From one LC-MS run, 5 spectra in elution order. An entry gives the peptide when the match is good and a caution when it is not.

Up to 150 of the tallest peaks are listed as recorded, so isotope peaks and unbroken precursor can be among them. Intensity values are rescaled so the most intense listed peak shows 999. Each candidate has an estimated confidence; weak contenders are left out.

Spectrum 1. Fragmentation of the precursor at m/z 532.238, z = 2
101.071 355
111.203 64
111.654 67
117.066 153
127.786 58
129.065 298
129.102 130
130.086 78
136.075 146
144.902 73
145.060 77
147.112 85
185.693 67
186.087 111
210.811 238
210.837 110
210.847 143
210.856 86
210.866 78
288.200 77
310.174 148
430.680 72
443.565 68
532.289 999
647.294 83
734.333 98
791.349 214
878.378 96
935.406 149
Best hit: unidentified

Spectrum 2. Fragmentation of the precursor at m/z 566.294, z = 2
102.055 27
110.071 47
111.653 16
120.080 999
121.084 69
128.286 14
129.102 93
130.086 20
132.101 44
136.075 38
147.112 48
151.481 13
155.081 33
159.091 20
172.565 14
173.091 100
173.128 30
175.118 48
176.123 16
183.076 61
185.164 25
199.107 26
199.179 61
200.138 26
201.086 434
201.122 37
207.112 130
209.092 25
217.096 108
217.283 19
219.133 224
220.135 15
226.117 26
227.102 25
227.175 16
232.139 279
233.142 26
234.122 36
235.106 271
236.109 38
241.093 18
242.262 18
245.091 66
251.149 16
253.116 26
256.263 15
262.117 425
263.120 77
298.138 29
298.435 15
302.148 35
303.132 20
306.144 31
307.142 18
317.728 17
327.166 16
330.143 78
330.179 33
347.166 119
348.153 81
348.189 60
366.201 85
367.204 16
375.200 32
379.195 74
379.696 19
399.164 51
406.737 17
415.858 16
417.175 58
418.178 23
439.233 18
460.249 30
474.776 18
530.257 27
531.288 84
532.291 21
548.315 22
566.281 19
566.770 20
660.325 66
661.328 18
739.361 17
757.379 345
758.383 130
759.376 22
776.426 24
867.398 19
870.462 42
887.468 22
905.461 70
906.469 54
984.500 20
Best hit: unknown

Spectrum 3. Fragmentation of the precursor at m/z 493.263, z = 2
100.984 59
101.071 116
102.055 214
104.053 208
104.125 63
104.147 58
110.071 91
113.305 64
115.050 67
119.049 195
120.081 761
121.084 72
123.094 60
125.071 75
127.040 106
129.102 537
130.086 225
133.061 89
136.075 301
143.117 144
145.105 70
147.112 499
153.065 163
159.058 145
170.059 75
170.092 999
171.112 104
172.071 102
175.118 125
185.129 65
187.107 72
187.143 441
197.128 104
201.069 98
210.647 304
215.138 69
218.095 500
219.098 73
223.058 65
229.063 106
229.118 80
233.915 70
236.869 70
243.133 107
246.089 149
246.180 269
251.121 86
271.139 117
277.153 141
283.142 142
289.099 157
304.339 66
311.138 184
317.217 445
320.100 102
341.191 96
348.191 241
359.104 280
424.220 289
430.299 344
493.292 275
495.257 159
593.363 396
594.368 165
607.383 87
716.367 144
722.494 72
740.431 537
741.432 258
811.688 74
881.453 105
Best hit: unknown

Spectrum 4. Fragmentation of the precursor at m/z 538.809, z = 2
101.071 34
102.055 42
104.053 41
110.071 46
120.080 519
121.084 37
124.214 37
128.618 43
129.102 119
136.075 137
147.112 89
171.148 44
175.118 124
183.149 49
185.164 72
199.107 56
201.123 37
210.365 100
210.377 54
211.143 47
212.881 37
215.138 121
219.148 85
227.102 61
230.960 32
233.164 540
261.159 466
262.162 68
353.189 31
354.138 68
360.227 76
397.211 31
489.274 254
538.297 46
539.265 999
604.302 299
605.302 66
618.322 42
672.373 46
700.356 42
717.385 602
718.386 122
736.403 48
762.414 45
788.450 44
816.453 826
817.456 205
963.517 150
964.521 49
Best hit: unknown

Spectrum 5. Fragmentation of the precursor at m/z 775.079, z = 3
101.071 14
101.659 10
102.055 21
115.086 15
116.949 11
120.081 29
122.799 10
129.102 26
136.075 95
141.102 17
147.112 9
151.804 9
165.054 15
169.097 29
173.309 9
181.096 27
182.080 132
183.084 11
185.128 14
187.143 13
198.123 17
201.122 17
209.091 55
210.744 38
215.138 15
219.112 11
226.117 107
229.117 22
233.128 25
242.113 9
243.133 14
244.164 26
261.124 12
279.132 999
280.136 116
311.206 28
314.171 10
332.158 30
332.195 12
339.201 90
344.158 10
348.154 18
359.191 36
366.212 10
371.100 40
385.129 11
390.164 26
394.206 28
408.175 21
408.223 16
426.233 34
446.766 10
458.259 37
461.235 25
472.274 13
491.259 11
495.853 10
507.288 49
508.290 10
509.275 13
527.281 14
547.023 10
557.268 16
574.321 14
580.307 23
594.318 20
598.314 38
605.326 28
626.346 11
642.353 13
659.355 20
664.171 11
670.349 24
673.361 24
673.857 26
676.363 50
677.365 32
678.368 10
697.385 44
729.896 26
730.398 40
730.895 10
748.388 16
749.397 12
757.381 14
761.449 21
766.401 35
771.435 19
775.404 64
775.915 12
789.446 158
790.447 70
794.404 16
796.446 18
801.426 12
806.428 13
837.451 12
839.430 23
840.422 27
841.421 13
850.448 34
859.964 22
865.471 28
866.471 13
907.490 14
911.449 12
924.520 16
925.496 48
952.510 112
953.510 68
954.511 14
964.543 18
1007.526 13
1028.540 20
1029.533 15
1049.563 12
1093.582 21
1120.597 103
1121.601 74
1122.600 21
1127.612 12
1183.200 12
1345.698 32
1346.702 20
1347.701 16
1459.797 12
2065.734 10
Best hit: no confident match

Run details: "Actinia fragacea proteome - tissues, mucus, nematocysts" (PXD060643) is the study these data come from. Sample species: Actinia fragacea. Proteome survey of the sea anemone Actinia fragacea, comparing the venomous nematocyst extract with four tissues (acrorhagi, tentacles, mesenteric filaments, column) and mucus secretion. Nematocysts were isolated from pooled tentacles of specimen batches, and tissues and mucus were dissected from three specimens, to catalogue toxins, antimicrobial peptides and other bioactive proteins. The sample: extract: SDT buffer protein extract, trypsin digest. The digesting enzyme was trypsin. The mass spectrometer was Q Exactive HF.